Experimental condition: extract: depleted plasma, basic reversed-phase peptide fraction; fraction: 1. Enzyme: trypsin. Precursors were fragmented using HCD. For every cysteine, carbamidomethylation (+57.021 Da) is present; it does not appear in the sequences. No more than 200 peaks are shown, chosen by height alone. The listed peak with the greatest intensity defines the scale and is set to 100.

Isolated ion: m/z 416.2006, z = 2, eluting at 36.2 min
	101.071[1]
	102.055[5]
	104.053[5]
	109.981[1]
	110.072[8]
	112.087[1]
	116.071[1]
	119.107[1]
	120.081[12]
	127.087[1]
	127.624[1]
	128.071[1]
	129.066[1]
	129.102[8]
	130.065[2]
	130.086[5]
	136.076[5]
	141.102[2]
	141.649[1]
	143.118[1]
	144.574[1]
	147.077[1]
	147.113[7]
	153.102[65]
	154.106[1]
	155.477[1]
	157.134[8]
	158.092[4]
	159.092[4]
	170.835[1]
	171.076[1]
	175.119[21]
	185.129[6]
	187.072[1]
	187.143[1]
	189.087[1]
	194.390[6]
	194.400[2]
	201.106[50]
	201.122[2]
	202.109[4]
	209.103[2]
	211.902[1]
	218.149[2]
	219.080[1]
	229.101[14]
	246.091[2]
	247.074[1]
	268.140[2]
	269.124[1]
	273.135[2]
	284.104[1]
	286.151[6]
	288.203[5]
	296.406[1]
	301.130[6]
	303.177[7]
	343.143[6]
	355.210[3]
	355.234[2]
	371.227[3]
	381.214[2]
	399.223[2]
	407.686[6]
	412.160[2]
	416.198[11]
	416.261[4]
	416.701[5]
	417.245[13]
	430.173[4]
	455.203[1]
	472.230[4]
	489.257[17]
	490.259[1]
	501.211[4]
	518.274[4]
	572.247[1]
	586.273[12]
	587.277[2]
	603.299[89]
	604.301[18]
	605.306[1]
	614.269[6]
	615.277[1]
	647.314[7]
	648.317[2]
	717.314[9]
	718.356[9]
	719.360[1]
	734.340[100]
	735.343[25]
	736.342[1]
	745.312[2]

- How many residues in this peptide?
  6 residues long.

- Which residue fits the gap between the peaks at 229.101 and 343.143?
  The gap equals 114.042 and corresponds to asparagine (N), which has a residue mass of 114.043.

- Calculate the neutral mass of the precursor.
  Multiplying (m/z − 1.00728) by 2 gives a neutral mass of 830.387 Da.

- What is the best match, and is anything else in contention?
  PMNWQR - confident, 99%

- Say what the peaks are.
  Imm-Q	101.07
Imm-M	104.05
Imm-R-NH3	112.09
y1-NH3+	158.09
Imm-W	159.09
y1+	175.12
a2+	201.11
a2+ isotope	202.11
b2+	229.10
internal-MN	246.09
internal-NW-CO	273.14
y2-NH3+	286.15
internal-NW	301.13
y2+	303.18
b3+	343.14
precursor-NH3++	407.69
precursor++	416.20
precursor++ isotope	416.70
y3-NH3+	472.23
y3+	489.26
y3+ isotope	490.26
y4-NH3+	586.27
y4-NH3+ isotope	587.28
y4+	603.30
y4+ isotope	604.30
y4+ 2nd isotope	605.31
y5-NH3+	717.31
y5+	734.34
y5+ isotope	735.34
y5+ 2nd isotope	736.34

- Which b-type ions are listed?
  b2 and b3.

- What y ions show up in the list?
  y1, y2, y3, y4 and y5.